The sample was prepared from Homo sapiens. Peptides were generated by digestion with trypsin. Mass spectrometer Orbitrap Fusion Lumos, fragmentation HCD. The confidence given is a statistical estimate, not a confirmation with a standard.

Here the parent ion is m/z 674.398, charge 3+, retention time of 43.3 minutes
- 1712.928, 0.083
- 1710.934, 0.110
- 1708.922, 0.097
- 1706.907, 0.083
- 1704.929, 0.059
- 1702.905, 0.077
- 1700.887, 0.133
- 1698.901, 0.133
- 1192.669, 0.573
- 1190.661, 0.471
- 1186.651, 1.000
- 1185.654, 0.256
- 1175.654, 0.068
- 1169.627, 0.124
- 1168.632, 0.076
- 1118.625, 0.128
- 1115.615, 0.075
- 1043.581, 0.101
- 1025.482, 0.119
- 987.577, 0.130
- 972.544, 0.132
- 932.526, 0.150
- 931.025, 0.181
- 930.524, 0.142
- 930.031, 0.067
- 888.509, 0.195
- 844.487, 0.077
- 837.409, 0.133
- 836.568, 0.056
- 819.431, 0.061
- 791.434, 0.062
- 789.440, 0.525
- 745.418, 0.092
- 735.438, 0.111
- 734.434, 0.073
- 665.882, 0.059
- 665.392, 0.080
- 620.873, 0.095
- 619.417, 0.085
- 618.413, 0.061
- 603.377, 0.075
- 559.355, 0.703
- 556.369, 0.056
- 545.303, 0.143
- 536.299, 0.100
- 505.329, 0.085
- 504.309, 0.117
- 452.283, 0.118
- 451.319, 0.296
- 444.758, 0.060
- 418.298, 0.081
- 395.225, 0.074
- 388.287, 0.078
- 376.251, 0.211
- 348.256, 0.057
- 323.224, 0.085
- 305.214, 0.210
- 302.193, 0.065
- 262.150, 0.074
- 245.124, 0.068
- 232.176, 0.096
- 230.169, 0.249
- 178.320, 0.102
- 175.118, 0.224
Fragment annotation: 451.319 -> y1 +K(tmtpro), 556.369 -> y4++ +DLK(tmtpro), 452.283 -> b1 +(tmtpro)-F, 1025.482 -> b6, 305.214 -> cleaved tag
Sequence: (tmtpro)-FQQSDDLK(tmtpro)K(tmtpro) (highly likely, 90%)
Modified residues: a TMTpro tag on the N-terminus, a TMTpro tag on K8 and a TMTpro tag on K9; Formula: C72[13C]21H152N16[15N]6O26; Calculated monoisotopic mass: 2020.1775 Da; Cleavages seen: 4 of 8; Source protein: Prolyl 3-hydroxylase OGFOD1 (OGFOD1, Q8N543); Protein positions: 98-106; Measured neutral mass: 2020.172 Da; Residues the ladder does not order: Q2-D5, L7-K8